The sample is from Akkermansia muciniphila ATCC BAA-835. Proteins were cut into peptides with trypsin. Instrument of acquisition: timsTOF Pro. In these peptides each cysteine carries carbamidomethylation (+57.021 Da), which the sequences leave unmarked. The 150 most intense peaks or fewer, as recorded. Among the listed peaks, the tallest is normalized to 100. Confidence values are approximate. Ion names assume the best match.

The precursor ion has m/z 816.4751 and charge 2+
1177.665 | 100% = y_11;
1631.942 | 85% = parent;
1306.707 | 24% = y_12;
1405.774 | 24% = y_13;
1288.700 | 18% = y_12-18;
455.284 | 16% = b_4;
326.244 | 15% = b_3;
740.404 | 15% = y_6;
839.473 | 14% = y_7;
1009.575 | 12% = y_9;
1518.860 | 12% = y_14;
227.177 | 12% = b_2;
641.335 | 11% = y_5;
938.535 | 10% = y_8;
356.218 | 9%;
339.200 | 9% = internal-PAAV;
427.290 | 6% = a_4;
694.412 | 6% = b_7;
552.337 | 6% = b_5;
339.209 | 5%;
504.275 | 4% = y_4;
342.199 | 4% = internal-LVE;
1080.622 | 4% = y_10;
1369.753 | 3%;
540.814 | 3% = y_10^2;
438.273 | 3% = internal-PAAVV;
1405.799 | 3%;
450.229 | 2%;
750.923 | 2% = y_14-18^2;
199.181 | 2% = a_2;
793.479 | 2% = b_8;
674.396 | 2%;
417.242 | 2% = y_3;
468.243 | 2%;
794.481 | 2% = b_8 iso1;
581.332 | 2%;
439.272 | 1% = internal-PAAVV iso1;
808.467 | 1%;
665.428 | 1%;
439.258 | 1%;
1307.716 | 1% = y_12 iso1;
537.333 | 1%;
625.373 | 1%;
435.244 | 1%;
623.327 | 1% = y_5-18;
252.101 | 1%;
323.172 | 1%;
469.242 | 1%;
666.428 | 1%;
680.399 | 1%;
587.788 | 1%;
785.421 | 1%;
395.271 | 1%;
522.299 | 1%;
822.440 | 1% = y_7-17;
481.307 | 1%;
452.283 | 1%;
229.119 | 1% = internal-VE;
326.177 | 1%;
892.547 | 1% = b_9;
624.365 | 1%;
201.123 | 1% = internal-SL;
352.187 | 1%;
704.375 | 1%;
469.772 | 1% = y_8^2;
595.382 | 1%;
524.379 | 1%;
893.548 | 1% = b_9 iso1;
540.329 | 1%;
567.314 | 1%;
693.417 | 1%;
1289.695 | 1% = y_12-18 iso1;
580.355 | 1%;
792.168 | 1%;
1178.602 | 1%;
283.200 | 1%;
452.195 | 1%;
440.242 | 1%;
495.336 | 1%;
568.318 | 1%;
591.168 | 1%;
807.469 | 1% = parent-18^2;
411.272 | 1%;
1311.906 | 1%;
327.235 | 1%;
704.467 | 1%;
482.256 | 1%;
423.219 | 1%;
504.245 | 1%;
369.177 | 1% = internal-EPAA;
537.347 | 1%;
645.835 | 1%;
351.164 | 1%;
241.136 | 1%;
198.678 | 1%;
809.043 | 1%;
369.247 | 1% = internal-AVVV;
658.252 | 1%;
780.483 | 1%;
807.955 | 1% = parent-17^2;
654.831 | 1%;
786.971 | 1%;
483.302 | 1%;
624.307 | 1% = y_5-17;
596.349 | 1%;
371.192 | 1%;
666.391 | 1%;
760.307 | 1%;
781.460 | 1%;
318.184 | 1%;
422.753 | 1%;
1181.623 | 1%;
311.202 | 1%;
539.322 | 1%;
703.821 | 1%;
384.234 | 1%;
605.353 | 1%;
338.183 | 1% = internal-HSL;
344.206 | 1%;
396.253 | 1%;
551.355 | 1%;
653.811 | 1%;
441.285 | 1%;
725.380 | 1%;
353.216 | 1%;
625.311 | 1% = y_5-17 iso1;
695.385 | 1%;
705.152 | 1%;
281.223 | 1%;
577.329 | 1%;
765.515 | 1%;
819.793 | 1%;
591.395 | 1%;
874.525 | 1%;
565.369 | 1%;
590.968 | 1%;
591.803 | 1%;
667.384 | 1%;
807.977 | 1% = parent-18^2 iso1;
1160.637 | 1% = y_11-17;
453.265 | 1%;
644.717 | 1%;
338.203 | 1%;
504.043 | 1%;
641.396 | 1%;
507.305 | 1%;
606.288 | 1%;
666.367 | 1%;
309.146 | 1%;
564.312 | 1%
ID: ILVEPAAVVVHSLER, 99%
Modified residues: none
Error: -3.1 ppm
Order taken from the database: L13-R15